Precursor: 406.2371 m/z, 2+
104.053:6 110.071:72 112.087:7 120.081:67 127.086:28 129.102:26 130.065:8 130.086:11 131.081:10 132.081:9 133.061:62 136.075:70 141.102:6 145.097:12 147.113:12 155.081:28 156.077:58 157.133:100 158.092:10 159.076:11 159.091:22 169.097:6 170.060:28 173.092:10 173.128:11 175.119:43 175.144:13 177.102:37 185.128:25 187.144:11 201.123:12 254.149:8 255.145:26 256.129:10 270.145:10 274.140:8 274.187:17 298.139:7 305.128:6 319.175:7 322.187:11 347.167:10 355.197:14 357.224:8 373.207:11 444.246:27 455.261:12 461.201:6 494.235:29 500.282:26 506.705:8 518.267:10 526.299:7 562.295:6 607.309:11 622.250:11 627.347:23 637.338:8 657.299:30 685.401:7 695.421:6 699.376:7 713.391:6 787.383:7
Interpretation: AITATVVH
Est. probability: 98%
Chemical formula: C36H62N10O11; Calculated monoisotopic mass: 810.4600 Da; Error: -0.4 ppm; Matched intensity: 29%; Bond coverage: 5 of 7; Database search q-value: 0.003; Source protein: Probable lipase LipE (lipE, P72041); Protein positions: 101-108; Species: Mycobacterium tuberculosis; Specificity: one end was not made by the enzyme; Residues whose order the peaks leave open: A1-I2, T5-V6
Ion assignments:
- 157.133: a2
- 110.071: imm H
- 156.077: y1
- 255.145: y2
- 185.128: b2
- 627.347: y6
- 455.261: y4
- 373.207: internal TATV
- 256.129: internal TAT-H2O
- 274.140: internal TAT
- 526.299: y5

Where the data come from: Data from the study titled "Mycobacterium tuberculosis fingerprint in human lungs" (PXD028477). Organisms in this study: Homo sapiens and Mycobacterium tuberculosis H37Rv. Sample details: material: exhaled breath condensate; extract: total protein, trypsin digest. Protein cleavage by trypsin. Recorded on Q Exactive HF-X.